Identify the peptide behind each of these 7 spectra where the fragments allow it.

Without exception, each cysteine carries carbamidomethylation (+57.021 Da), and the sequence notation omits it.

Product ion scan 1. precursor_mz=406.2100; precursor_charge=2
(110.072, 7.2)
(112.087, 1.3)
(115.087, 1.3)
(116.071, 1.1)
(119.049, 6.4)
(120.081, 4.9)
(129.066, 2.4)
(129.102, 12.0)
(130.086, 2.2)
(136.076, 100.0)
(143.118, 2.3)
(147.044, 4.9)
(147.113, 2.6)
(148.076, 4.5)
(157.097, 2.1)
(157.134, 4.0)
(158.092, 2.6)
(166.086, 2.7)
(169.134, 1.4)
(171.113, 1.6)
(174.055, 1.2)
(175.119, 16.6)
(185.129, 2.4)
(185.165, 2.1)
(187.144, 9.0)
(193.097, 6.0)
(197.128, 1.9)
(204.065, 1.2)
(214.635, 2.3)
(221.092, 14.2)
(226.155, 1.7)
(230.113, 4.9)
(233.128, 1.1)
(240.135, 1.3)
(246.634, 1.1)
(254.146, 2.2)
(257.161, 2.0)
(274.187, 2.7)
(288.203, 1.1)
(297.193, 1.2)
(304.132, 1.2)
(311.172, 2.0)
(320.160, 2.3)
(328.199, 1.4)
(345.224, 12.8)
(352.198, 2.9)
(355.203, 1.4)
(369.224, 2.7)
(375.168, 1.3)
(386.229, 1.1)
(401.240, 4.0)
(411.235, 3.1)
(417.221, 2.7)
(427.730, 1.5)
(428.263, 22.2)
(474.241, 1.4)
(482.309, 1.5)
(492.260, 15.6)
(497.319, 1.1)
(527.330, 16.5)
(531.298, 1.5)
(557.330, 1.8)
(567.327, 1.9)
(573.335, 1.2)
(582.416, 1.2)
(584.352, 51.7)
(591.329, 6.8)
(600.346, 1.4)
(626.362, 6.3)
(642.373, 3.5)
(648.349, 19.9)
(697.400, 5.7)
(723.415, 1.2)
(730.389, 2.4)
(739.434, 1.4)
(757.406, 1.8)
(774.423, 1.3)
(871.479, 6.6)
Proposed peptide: YGVM[Oxidation]AVR, probability 95%
Chemical formula: C35H58N10O10S
Observed mass: 810.405 Da
Fragment matches: 136.076: Imm-Y | 584.352: y6-CH4SO | 428.263: y4-CH4SO | 648.349: y6 | 175.119: y1 | 527.330: y5-CH4SO | 492.260: y4 | 221.092: b2 | 345.224: y3 | 129.102: GV-CO internal | 591.329: y5 | 193.097: a2 | 274.187: y2 | 158.092: y1-NH3 | 320.160: b3 | 214.635: y4-CH4SO++ | 143.118: AV-CO internal | 157.097: GV internal | 257.161: y2-NH3 | 171.113: AV internal | 328.199: y3-NH3 | 112.087: Imm-R-NH3 | 375.168: GVM[Oxidation]A internal | 304.132: GVM[Oxidation] internal | 246.634: y4++

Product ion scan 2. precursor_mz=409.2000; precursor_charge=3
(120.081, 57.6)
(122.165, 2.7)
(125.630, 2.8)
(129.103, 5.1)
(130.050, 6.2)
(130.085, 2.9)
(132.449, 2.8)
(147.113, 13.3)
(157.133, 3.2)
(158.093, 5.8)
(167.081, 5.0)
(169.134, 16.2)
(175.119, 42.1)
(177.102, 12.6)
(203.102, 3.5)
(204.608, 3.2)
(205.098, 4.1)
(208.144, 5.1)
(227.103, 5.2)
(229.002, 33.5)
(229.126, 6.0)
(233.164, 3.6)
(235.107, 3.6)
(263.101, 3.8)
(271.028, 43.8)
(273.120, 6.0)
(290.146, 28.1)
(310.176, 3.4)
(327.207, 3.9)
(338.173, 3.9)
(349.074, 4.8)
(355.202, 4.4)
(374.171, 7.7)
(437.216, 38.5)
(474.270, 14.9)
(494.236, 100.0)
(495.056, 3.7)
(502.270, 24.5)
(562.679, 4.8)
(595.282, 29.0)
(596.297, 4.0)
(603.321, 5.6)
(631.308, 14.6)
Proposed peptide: unknown
Observed mass: 1224.578 Da

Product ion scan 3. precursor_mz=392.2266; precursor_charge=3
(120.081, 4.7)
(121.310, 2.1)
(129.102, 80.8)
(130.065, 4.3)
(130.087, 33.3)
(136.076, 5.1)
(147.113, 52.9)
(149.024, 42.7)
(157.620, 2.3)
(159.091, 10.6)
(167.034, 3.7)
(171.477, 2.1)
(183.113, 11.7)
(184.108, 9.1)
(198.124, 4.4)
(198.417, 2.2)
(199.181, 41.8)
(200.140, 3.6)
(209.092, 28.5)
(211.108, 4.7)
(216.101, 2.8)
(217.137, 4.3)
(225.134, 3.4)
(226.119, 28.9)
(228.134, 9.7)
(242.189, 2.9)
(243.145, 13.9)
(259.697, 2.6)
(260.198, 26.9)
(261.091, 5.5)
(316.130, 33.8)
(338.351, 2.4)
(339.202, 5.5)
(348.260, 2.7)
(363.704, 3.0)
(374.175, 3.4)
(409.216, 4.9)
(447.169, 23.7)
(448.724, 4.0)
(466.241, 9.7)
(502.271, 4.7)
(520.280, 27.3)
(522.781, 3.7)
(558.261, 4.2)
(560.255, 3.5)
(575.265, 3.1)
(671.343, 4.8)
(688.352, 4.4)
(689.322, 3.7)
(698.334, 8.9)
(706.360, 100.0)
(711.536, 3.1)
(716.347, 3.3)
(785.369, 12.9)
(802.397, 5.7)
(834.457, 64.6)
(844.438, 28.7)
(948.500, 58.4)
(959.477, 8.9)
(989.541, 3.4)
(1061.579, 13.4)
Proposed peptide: ILNKWEMLK, probability 99%
Chemical formula: C55H91N13O13S
Observed mass: 1173.658 Da
Fragment matches: 706.360: y5 | 129.102: y1-H2O | 834.457: y6 | 948.500: y7 | 147.113: y1 | 199.181: a2 | 316.130: WE internal | 130.087: y1-NH3 | 520.280: y4 | 260.198: y2 | 447.169: WEM internal | 243.145: NK internal | 1061.579: y8 | 159.091: Imm-W | 228.134: LN internal | 466.241: y7-NH3++ | 261.091: EM internal | 409.216: y6-NH3++ | 502.271: y4-H2O | 688.352: y5-H2O | 522.781: y8-NH3++ | 200.140: LN-CO internal | 560.255: WEML internal | 374.175: EML internal | 575.265: KWEM internal | 242.189: y2-H2O

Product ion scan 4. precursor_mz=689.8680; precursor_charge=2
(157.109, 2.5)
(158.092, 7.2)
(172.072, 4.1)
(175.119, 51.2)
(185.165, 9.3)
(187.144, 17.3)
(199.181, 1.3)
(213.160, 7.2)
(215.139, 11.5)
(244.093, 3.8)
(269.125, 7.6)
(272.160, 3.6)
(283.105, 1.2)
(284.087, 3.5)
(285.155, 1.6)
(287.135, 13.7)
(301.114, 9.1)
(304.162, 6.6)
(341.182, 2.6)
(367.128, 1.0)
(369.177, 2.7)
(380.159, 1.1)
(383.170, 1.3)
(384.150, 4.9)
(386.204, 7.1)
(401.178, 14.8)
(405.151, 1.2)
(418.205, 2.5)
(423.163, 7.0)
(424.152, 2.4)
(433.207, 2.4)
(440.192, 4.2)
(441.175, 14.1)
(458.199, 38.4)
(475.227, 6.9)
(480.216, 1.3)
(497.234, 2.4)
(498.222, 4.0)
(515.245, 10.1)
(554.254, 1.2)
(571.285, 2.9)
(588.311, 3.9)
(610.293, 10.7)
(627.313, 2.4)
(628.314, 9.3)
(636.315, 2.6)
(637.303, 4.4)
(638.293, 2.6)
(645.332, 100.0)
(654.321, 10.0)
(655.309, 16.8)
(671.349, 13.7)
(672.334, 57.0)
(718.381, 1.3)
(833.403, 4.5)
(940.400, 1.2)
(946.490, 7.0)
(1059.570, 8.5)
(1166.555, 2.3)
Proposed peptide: unidentified
Observed mass: 1377.721 Da

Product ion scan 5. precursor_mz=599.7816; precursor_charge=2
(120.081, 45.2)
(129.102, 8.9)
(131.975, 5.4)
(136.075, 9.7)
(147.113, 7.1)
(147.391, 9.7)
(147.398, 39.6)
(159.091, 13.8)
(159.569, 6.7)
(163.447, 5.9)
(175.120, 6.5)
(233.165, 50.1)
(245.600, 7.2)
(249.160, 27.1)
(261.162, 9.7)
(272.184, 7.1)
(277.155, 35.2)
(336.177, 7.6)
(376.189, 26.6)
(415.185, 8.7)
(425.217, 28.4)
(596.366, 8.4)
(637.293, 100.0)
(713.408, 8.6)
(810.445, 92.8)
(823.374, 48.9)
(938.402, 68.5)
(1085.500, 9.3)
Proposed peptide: FLDWPDYSR, probability 80%
Observed mass: 1197.549 Da
Fragment matches: 637.293: y5 | 938.402: y7 | 233.165: a2 | 823.374: y6 | 120.081: Imm-F | 425.217: y3 | 376.189: b3 | 159.091: Imm-W | 261.162: b2 | 136.075: Imm-Y | 175.120: y1

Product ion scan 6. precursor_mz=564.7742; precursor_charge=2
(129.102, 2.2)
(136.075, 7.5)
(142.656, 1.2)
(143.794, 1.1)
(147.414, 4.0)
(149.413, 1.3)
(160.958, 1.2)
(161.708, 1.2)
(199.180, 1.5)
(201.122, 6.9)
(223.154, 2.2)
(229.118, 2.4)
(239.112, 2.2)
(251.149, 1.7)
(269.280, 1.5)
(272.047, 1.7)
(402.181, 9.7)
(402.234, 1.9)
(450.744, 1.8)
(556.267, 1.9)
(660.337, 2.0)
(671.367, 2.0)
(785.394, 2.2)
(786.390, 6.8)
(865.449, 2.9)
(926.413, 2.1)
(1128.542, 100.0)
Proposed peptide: no peptide assigned
Observed mass: 1127.534 Da

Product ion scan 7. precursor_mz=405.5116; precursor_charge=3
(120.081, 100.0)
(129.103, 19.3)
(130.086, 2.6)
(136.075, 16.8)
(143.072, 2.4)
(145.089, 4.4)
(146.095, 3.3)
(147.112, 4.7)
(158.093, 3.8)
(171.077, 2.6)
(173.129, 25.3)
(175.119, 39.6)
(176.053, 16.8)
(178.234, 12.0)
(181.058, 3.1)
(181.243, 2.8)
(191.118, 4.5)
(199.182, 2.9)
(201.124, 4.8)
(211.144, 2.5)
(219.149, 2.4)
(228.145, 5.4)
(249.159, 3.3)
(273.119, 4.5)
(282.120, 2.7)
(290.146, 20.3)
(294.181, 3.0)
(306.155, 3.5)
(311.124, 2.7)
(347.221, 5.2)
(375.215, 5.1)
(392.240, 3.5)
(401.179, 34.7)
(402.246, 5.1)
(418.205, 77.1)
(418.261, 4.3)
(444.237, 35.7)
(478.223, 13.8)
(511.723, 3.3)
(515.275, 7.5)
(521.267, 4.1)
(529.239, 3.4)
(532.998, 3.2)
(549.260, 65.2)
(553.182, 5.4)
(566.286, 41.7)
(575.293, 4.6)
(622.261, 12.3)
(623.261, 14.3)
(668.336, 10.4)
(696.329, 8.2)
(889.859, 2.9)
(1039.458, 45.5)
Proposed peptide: unknown
Observed mass: 1213.513 Da

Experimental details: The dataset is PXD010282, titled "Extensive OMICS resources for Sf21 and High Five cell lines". The study covers Spodoptera frugiperda and Trichoplusia ni. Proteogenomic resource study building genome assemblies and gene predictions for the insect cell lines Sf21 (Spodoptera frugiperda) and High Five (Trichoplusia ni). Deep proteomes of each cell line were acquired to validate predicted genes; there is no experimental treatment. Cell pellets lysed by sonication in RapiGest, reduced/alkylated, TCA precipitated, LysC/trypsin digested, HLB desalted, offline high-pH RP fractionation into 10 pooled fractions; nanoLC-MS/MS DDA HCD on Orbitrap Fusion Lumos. Digest: trypsin. Fragments with a clear isotope pattern were recalculated as singly charged ions.